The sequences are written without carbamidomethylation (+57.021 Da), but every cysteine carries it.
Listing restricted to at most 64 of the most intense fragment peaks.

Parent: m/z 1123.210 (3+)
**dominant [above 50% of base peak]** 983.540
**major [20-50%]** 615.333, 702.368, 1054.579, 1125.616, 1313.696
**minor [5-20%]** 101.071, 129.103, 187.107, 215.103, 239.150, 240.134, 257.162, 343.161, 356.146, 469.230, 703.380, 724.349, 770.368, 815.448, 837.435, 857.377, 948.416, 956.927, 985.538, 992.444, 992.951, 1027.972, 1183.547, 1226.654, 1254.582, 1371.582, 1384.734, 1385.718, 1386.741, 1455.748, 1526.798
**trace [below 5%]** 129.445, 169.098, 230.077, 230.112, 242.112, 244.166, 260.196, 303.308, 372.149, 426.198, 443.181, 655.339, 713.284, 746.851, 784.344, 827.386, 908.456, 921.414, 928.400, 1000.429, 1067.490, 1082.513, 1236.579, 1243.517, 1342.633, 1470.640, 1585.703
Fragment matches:
y(2): 260.20
y(5): 615.33
y(6): 702.37
y(7): 815.45
y(9): 983.54
y(10): 1054.58
y(11): 1125.62
y(12): 1226.65
y(13): 1313.70
y(14): 1384.73
y(15): 1455.75
y(16): 1526.80
b(2): 215.10
b(3): 343.16
b(6): 655.34
b(7): 770.37
b(8): 827.39
b(11): 1082.51
b(12): 1183.55
b(13): 1254.58
b(17)^2: 857.38
b(18)^2: 921.41
b(19)^2: 956.93
b(20)^2: 992.44
b(21)^2: 1027.97
y(1)-H2O: 129.10
b(13)-H2O: 1236.58
b(16)-NH3^2: 784.34
b(19)-NH3^2: 948.42
a(2): 187.11
AP internal: 169.10
AAS internal: 230.11
AAP internal: 240.13
GPS internal: 242.11
QK internal: 257.16
PEE internal: 356.15
NEQ internal: 372.15
PEEI internal: 469.23
imm(Q): 101.07
b(20)^2+i: 992.95
Proposed peptides:
  DVQKPSDGPSATASENEQAAASTAAPALSPEEIK [near certain]
Formula: C140H227N39O57
Theoretical neutral mass: 3366.6063 Da
Matched intensity: 82%
Cleavages seen: 21 of 33
Neutral mass: 3366.608 Da
Residues whose order the peaks leave open: D1-V2, K4-S6, P9-A11, S14-E17, P26-A27, P30-E32, I33-K34

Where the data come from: Cleavage enzyme: trypsin. Fragmentation = HCD.